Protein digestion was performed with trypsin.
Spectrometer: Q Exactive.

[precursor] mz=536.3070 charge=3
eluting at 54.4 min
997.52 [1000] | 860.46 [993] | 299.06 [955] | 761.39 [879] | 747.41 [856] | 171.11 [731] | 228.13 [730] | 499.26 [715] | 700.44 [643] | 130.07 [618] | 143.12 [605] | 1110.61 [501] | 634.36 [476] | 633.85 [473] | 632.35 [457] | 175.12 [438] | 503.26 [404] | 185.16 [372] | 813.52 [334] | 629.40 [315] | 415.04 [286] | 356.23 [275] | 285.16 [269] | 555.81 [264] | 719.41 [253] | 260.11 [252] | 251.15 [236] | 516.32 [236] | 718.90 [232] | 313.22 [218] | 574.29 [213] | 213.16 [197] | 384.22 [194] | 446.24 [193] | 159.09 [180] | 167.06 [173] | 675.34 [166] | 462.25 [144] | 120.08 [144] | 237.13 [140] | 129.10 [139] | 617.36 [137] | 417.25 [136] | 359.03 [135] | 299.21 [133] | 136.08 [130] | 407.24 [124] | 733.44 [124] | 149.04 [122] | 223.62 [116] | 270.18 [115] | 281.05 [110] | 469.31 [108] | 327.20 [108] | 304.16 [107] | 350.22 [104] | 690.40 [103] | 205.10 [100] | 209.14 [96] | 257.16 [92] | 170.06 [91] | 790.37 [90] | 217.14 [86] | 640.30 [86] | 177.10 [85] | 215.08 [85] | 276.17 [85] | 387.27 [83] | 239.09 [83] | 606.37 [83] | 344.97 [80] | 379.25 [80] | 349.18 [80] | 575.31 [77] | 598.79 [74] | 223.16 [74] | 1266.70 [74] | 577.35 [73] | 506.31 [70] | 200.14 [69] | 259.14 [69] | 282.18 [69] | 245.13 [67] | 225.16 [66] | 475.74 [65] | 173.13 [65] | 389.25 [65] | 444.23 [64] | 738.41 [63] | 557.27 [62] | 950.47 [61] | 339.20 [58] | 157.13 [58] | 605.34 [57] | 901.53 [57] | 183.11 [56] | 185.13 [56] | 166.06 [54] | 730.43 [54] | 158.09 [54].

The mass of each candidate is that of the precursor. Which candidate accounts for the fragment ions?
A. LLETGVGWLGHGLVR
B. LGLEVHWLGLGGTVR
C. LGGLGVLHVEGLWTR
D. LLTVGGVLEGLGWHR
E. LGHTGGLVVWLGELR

Which one? C, LGGLGVLHVEGLWTR.

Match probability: 99%
Annotation: 143.12 = a2 | 158.09 = y1-NH3 | 159.09 = imm W | 171.11 = b2 | 175.12 = y1 | 185.16 = internal-VL-CO | 200.14 = a3 | 209.14 = internal-HV-CO | 213.16 = internal-VL | 223.16 = internal-LH-CO | 228.13 = b3 | 237.13 = internal-HV | 251.15 = internal-LH | 259.14 = y2-NH3 | 270.18 = internal-LGV | 276.17 = y2 | 285.16 = internal-GGLG | 327.20 = internal-GLGV | 350.22 = internal-VLH | 407.24 = internal-GVLH | 462.25 = y3 | 499.26 = y8++ | 555.81 = y9++ | 605.34 = y10++ | 632.35 = y5 | 633.85 = y11++ | 634.36 = y11++ iso1 | 690.40 = y12++ | 718.90 = y13++ | 719.41 = y13++ iso1 | 738.41 = y14-H2O++ | 747.41 = y14++ | 761.39 = y6 | 860.46 = y7 | 997.52 = y8 | 1110.61 = y9 | 1266.70 = y11